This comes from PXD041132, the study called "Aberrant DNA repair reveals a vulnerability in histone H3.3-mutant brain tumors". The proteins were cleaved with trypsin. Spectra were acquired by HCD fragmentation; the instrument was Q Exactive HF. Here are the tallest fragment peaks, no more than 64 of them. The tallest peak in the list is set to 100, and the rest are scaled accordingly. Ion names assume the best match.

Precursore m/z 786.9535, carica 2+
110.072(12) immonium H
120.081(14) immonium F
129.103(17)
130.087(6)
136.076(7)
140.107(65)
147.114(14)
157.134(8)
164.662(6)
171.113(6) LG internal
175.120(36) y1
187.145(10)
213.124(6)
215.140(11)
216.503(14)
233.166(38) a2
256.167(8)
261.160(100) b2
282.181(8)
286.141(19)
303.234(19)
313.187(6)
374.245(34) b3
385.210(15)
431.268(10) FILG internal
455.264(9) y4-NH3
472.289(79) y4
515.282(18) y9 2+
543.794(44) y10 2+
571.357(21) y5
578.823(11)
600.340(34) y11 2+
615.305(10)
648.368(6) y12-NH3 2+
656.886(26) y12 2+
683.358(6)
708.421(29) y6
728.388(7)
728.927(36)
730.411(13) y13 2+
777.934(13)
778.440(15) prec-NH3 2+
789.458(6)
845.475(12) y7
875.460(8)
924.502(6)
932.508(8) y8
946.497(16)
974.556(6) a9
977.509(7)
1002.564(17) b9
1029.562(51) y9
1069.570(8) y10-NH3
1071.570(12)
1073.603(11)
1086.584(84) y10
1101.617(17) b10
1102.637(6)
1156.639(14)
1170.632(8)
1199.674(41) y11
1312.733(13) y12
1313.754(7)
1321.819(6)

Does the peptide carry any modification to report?
Modifications to report: none.

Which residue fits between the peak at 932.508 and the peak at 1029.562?
The residue mass of proline (P) is 97.053, which matches the gap of 97.054.

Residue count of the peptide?
A total of 14 residues.

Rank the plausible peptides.
IFILGPSHHVPLSR (almost certain, 99%)

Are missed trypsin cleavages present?
Zero.

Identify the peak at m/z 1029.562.
The peak at m/z 1029.562 belongs to y9, i.e. the last 9 residues (PSHHVPLSR), charge 1+.

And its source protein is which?
Protein MEMO1 (MEMO1, Q9Y316), residues 74 to 87.